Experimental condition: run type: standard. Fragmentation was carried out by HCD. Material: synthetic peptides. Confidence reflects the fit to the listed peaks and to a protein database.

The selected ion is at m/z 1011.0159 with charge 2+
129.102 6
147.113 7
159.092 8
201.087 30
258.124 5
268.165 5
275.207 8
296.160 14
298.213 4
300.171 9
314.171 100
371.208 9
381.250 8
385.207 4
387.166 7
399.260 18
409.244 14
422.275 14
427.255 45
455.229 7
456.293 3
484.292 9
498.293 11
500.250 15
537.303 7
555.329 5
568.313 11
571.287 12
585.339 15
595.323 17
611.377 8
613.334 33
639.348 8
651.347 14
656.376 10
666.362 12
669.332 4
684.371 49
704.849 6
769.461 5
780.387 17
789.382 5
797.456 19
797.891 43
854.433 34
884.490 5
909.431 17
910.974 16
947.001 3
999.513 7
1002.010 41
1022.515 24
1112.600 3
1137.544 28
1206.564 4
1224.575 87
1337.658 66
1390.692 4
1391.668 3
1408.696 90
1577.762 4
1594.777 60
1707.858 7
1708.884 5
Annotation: 147.11 is y1, 275.21 is y2, 422.28 is y3, 537.30 is y4, 651.35 is y5, 780.39 is y6, 909.43 is y7, 1022.52 is y8, 1137.54 is y9, 1224.58 is y10, 1337.66 is y11, 669.33 is y11 2+, 1408.70 is y12, 704.85 is y12 2+, 1594.78 is y13, 797.89 is y13 2+, 1707.86 is y14, 854.43 is y14 2+, 910.97 is y15 2+, 201.09 is b2, 314.17 is b3, 427.26 is b4, 613.33 is b5, 684.37 is b6, 797.46 is b7, 884.49 is b8, 999.51 is b9, 1112.60 is b10, 129.10 is y1-H2O, 1206.56 is y10-H2O, 1390.69 is y12-H2O, 1391.67 is y12-NH3, 1577.76 is y13-NH3, 789.38 is y13-NH3 2+, 296.16 is b3-H2O, 409.24 is b4-H2O, 595.32 is b5-H2O, 666.36 is b6-H2O, 399.26 is a4, 585.34 is a5, 656.38 is a6, 769.46 is a7, 1002.01 is precursor-H2O 2+, 258.12 is int(WA), 298.21 is int(ALL), 300.17 is int(LW), 371.21 is int(LWA), 484.29 is int(ALLW), 159.09 is immonium W
Best match: EALLWALSDLEENDFKK 99%
Precursor error: +1.0 ppm
Intensity explained: 90%